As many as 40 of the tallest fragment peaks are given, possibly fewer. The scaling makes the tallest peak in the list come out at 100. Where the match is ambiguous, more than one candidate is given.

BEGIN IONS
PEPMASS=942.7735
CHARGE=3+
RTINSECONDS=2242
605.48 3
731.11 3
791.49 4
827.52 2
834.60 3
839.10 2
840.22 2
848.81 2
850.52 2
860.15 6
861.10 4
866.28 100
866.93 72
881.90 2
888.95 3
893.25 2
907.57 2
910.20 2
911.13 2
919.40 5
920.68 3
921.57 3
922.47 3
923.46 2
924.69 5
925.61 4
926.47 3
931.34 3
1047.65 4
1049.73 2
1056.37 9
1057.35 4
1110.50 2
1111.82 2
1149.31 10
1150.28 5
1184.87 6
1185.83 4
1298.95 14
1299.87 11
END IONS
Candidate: TEPMAWNETADLGLDIGAQGEPLGYR plus a sodium ion in place of a proton (+21.982 Da), site not determined, tentative, 40%; else other, tentative, 60%
Labelled peaks: 1298.95 y24^2, 1149.31 y21^2, 1056.37 y20^2, 1184.87 y22^2, 791.49 y7, 605.48 y5

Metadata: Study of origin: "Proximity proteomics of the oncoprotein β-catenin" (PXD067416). The sample originates from Homo sapiens. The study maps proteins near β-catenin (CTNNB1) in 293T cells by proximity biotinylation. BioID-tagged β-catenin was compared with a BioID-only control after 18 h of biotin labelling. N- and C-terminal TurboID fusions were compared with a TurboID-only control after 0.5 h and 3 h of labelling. Experimental condition: strain: HEK293T; material: cells, streptavidin pull-down of biotinylated proteins; genotype: BioID-CTNNB1 fusion, transient; treatment: biotin; dose: 50 µM biotin; time: 18 h biotin labelling; medium: DMEM with 10% fetal bovine serum. Proteins were subjected to digestion with trypsin. Spectra were recorded on LTQ Orbitrap Velos using CID fragmentation. Fragment m/z values are accurate only to about 0.5.